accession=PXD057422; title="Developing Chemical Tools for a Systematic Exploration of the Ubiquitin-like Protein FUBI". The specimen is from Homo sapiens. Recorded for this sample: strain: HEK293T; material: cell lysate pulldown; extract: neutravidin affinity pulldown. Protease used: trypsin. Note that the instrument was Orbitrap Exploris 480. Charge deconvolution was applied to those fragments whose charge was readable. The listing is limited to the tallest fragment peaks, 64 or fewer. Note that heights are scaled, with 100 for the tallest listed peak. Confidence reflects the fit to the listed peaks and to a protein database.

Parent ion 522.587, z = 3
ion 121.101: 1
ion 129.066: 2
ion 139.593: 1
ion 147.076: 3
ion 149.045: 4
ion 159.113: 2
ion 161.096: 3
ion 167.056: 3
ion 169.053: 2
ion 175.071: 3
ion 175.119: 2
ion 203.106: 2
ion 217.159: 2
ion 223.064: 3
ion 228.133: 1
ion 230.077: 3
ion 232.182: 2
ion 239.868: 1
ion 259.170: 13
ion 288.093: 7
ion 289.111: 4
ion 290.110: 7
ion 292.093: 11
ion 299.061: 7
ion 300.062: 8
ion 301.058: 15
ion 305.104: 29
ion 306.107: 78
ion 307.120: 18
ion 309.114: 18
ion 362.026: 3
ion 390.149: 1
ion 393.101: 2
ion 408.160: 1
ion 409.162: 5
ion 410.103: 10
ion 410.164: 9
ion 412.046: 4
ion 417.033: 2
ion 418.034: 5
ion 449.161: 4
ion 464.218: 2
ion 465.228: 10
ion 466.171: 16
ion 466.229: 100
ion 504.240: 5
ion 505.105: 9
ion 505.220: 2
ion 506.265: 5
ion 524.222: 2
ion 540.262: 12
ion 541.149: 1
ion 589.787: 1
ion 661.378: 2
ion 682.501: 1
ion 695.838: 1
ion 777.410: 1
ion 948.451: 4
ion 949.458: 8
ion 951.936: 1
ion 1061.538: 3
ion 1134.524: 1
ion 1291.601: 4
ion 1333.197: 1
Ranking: none found
Measured neutral mass: 1564.739 Da